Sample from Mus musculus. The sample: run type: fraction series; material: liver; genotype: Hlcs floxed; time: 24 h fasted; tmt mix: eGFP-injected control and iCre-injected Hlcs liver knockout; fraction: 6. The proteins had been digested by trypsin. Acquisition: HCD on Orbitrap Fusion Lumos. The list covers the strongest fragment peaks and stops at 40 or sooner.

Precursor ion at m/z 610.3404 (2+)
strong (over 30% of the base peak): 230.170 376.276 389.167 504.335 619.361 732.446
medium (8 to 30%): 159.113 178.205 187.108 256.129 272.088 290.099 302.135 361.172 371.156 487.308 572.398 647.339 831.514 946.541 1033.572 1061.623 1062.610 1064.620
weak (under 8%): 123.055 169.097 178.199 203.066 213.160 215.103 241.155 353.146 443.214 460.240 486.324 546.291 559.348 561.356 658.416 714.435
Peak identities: 376.28 y1 +K(+229.16); 504.34 y2 +Q; 619.36 y3 +D; 732.45 y4 +I; 831.51 y5 +V; 946.54 y6 +D; 1033.57 y7 +S; 187.11 b2 +VS; 389.17 b4 +SD; 486.32 y2-H2O; 487.31 y2-NH3; 714.44 y4-H2O; 169.10 b2-H2O; 256.13 b3-H2O; 371.16 b4-H2O; 159.11 a2; 361.17 a4; 203.07 internal SD; 213.16 internal VI; 215.10 internal DV; 272.09 internal SSD-H2O; 290.10 internal SSD; 302.14 internal SDV; 443.21 internal DVID; 230.17 whole tag
Candidate: VSSDVIDQK(+229.16) (almost certain, 99%)
Molecular formula: C49[13C]4H91N12[15N]O19 | Error: +0.3 ppm | Explained intensity: 85% | Cleavages seen: 7 of 8 | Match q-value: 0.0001 | Observed mass: 1218.666 Da | Order not fixed by the main ion series: V1-S2